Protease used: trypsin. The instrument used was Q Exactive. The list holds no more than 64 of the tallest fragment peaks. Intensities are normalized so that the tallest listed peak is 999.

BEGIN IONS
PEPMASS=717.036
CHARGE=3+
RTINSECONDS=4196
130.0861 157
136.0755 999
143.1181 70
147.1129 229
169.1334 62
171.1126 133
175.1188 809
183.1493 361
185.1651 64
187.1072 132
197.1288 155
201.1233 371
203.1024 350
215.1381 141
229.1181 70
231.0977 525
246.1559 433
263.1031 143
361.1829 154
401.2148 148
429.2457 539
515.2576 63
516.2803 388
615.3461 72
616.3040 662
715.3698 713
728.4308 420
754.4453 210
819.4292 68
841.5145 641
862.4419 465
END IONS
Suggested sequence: IGDKVQIVGDDFFVTNPER
Est. probability: 90%
Modifications: none; Monoisotopic mass: 2148.0851 Da; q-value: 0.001
Assignments:
- a2, 143.1181
- b2, 171.1126
- y1, 175.1188
- y3, 401.2148
- y4, 515.2576
- y5, 616.3040
- y6, 715.3698
- b7, 754.4453
- y7, 862.4419